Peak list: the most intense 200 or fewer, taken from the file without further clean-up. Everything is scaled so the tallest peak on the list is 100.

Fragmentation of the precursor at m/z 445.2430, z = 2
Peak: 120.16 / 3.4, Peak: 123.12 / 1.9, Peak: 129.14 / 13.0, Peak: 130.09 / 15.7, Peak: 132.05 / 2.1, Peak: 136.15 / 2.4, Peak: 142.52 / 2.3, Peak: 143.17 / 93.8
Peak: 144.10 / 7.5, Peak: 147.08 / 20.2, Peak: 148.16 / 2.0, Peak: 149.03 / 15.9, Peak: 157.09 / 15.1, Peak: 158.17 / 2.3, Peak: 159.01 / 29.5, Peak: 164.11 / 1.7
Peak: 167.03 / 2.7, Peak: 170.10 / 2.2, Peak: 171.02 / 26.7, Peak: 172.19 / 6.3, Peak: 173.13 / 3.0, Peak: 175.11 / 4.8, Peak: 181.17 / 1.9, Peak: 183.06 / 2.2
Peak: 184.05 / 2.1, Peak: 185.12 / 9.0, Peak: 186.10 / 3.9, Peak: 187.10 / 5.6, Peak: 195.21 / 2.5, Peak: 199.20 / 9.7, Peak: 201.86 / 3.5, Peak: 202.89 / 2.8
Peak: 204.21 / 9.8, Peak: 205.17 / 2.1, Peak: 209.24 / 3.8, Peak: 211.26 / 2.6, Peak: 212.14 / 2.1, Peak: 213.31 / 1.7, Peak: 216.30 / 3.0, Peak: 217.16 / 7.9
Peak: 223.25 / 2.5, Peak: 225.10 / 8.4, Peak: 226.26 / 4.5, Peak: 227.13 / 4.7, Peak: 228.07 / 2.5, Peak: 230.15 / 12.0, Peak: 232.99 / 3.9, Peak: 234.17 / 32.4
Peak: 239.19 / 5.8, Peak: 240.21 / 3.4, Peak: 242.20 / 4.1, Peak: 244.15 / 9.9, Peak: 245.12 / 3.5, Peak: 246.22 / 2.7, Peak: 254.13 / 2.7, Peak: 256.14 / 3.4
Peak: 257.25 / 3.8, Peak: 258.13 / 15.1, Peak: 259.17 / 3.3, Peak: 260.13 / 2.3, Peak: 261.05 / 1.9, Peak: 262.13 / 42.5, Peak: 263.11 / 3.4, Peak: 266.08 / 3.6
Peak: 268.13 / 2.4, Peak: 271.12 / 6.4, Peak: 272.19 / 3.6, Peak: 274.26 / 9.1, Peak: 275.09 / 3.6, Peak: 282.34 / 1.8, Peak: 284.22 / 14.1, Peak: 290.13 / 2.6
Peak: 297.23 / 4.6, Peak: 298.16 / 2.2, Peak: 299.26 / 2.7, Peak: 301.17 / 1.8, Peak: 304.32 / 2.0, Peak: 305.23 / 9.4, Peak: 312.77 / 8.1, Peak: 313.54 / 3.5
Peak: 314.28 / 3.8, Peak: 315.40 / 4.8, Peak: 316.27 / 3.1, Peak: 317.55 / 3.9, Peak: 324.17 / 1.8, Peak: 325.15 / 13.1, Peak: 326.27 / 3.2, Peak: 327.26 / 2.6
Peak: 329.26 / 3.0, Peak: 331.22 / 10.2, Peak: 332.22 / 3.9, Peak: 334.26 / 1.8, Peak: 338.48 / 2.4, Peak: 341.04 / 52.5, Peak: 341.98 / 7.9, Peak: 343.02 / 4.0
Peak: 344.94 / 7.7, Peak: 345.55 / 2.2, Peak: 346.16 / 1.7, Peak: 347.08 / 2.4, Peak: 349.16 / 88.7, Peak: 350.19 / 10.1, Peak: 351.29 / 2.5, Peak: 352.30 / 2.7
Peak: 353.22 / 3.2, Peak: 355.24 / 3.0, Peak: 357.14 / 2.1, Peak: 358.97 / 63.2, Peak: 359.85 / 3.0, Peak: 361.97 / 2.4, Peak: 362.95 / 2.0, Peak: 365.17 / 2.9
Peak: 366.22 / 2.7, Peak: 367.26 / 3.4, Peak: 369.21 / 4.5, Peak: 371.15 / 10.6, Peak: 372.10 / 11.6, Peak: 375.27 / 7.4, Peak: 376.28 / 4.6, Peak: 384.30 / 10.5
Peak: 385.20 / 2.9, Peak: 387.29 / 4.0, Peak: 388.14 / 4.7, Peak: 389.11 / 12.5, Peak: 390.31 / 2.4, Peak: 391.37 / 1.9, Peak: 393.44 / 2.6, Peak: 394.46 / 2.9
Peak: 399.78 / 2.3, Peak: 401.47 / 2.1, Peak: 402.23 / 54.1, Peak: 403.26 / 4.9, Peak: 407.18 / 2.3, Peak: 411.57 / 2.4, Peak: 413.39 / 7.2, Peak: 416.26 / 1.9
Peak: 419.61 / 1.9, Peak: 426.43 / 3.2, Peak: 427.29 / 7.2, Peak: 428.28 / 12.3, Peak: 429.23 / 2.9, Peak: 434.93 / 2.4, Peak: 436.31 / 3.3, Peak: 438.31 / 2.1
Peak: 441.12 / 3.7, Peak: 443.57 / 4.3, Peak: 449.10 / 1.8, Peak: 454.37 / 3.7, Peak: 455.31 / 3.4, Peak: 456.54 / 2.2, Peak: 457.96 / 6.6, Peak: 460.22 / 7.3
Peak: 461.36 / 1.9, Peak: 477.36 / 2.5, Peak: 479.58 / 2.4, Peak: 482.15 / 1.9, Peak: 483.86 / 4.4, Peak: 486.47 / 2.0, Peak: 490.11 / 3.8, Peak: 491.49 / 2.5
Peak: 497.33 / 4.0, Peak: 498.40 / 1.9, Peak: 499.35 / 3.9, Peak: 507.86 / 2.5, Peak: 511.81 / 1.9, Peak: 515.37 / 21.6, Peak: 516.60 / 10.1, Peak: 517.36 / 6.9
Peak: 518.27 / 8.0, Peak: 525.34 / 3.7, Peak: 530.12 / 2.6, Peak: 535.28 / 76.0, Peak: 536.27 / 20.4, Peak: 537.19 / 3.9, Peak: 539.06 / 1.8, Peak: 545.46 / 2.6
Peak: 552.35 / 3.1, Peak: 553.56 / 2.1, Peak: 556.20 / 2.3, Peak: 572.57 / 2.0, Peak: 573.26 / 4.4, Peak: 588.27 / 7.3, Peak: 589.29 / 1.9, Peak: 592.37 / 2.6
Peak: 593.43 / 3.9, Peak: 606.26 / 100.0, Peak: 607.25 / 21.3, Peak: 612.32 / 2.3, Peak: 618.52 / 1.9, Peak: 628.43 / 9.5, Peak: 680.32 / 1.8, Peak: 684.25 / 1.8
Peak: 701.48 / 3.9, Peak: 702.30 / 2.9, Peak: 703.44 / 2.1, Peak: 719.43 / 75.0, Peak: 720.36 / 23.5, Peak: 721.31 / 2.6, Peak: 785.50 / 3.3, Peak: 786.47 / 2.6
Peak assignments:
147.08: y1 +K
262.13: y2 +D
349.16: y3 +S
535.28: y4 +W
606.26: y5 +A
719.43: y6 +L
171.02: b2 +GL
284.22: b3 +L
355.24: b4 +A
628.43: b6 +WS
129.14: y1-H2O
130.09: y1-NH3
244.15: y2-H2O
518.27: y4-NH3
143.17: a2
159.01: W immonium
350.19: y3 isotope
536.27: y4 isotope
607.25: y5 isotope
720.36: y6 isotope
Best match: GLLAWSDK
Assignment confidence: 0.99
Mods: none
Molecular formula: C41H64N10O12
Error: +1.0 ppm
Matched intensity: 43%
Bond coverage: 6 of 7
Residues the ladder does not order: G1-L2

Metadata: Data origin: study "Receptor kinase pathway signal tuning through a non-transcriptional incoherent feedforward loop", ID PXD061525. Species sampled: Arabidopsis thaliana. The sample: treatment: CLE45 peptide; material: roots; dose: 20 nM; time: 3 h treatment; extract: anti-GFP immunoprecipitate, gel lane 15-250 kDa. Protease used: trypsin. The spectra were recorded on Orbitrap Fusion. MS2 resolution: low (0.5 m/z tolerance).